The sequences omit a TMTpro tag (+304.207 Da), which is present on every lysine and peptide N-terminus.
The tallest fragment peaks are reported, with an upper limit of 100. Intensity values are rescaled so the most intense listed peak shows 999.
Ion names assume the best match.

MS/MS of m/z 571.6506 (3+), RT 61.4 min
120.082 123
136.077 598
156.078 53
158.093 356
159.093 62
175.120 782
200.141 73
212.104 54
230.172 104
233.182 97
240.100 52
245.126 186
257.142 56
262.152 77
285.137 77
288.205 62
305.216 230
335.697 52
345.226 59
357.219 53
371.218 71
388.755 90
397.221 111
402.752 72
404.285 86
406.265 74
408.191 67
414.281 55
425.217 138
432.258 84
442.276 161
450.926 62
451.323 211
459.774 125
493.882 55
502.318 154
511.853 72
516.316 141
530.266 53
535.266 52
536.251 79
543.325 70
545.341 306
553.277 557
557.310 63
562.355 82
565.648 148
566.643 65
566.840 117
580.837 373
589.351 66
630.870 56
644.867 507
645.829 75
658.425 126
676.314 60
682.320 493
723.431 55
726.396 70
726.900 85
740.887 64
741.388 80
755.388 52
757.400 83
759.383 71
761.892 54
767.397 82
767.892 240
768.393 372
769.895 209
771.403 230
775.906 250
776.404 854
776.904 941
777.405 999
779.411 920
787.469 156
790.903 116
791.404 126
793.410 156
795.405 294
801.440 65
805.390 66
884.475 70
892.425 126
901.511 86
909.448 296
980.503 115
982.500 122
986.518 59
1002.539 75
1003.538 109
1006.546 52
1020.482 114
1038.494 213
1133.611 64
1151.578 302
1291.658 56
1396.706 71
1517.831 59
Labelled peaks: 175.120 is y1; 262.152 is y2; 425.217 is y3; 553.277 is y4; 682.320 is y5; 795.405 is y6; 909.448 is y7; 1038.494 is y8; 1151.578 is y9; 406.265 is b1; 402.752 is b4 2+; 459.774 is b5 2+; 516.316 is b6 2+; 580.837 is b7 2+; 644.867 is b8 2+; 726.396 is b9 2+; 158.093 is y1-NH3; 245.126 is y2-NH3; 408.191 is y3-NH3; 535.266 is y4-H2O; 536.251 is y4-NH3; 892.425 is y7-NH3; 1020.482 is y8-H2O; 645.829 is y10-NH3 2+; 545.341 is b2-NH3; 658.425 is b3-NH3; 787.469 is b4-NH3; 901.511 is b5-NH3; 565.648 is precursor-H2O 3+; 136.077 is imm. Y; 305.216 is intact tag; 726.900 is b9 2+ iso1
Interpretation: TRLENLEQYSR, 99%
Mods: only the fixed ones
Calculated monoisotopic mass: 1711.9178 Da
Share of listed intensity explained: 43%

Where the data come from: The sample is from Mus musculus. Recorded for this sample: run type: fraction series; material: cerebellum; fraction: 64. The protein sample was treated with trypsin for digestion. The mass spectrometer used was Orbitrap Exploris 480, with HCD as the fragmentation method.